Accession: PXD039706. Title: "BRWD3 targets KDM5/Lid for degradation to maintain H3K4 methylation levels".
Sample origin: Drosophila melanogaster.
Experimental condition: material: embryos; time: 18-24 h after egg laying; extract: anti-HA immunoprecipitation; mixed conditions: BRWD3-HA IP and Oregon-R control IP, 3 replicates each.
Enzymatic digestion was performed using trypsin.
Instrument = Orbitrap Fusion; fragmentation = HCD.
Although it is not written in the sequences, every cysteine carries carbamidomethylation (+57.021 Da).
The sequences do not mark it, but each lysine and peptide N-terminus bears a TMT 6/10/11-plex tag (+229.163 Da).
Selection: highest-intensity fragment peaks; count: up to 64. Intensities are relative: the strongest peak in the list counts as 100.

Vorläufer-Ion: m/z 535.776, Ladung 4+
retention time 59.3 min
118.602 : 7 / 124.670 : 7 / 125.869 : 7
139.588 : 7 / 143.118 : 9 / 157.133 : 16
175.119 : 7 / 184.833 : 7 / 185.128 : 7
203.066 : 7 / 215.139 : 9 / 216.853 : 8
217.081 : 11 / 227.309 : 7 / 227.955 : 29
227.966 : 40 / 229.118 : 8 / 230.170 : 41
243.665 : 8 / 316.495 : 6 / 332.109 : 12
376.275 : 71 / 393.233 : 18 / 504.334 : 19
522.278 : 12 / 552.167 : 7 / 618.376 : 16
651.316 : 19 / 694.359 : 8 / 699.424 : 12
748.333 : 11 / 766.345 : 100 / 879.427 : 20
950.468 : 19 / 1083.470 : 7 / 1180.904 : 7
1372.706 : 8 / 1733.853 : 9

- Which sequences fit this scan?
  YEEDLALTDDQNQK [0.99]

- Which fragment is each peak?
  157.133 = int(LA-CO) | 185.128 = int(LA) | 215.139 = int(LT) | 217.081 = int(TD) | 229.118 = int(DL) | 230.170 = whole tag | 332.109 = int(TDD) | 376.275 = y1 | 393.233 = b1 | 504.334 = y2 | 522.278 = b2 | 618.376 = y3 | 651.316 = b3 | 748.333 = b4-H2O | 766.345 = b4 | 879.427 = b5 | 950.468 = b6

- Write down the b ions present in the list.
  b1, b2, b3, b4, b5 and b6.

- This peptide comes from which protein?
  Myosin heavy chain, non-muscle (zip, Q99323), residues 1067 to 1080; the same sequence is also encoded elsewhere (other genes: 1).